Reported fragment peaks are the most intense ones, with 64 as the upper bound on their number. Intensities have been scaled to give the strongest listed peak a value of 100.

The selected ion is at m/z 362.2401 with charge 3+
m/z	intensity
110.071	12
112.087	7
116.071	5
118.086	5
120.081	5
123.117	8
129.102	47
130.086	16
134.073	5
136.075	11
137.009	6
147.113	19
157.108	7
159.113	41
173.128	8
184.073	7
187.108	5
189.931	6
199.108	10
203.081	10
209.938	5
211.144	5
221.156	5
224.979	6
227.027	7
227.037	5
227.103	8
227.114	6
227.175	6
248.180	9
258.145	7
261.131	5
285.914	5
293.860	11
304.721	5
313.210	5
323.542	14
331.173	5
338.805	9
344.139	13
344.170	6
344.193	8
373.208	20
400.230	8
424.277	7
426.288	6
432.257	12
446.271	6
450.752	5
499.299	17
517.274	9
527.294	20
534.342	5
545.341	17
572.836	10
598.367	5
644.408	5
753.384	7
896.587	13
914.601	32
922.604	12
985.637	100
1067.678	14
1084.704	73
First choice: RKRVLERK (very likely); alternatively RRKVLSRAV (long shot)
Different peptides fit this precursor.
Mods: none; Chemical formula: C46H89N19O11; Monoisotopic mass: 1083.6989 Da; Mass error: -0.4 ppm; Intensity explained: 26%; Observed mass: 1083.698 Da; Order not fixed by the main ion series: R1-R3, E6-R7
Assigned peaks (top candidate): Imm-R-NH3 at 112.09; y(1)-H2O at 129.10; y(1)-NH3 at 130.09; y(1) at 147.11; b(3)++ at 221.16; b(3)-NH3 at 424.28; y(3) at 432.26; y(4) at 545.34; y(5) at 644.41; prec at 1084.70

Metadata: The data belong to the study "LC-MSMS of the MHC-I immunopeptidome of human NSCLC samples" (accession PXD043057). The sample material stems from Homo sapiens. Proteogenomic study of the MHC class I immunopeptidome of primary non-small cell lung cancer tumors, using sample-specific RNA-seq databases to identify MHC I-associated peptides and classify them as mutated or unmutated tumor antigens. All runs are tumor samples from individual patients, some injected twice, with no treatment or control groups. Recorded for this sample: material: lung tumor tissue; clinical group: non-small cell lung carcinoma; extract: MHC class I immunoprecipitation (W6/32), eluted peptides. Protease digestion: not performed. Instrument | orbitrap.